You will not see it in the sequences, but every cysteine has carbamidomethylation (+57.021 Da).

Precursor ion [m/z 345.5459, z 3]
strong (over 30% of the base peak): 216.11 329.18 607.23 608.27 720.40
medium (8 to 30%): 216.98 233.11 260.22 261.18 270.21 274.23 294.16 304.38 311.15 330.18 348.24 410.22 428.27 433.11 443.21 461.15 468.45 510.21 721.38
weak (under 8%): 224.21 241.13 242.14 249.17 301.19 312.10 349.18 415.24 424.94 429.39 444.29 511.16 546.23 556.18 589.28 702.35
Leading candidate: VSKLPYSIK 0.99
Mods: none; Theoretical neutral mass: 1033.6172 Da; Error: -1.3 ppm; Backbone bonds with an ion: 6 of 8; Precursor neutral mass: 1033.616 Da; Order not fixed by the main ion series: Y6-S7, I8-K9
Peak identities:
| m/z | ion |
|---|---|
| 607.23 | y5+ |
| 720.40 | y6+ |
| 329.18 | y3-H2O+ |
| 608.27 | y5+ M+1 |
| 721.38 | y6+ M+1 |
| 510.21 | y4+ |
| 260.22 | y2+ |
| 428.27 | b4+ |
| 410.22 | b4-H2O+ |
| 468.45 | y8++ |
| 304.38 | y5++ |
| 589.28 | y5-H2O+ |
| 702.35 | y6-H2O+ |
| 511.16 | y4+ M+1 |
| 424.94 | y7++ |
| 429.39 | b4+ M+1 |

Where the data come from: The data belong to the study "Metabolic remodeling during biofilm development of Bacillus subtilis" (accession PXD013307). Sampled organism(s): Bacillus subtilis subsp. subtilis NCIB 3610 = ATCC 6051 = DSM 10. The sample: strain: NCIB 3610; material: pellicle biofilm cells; time: 32 h. Proteins were cut into peptides with trypsin. MS2 fragmentation method: HCD. Fragments were measured at unit resolution, so match them within 0.5 m/z.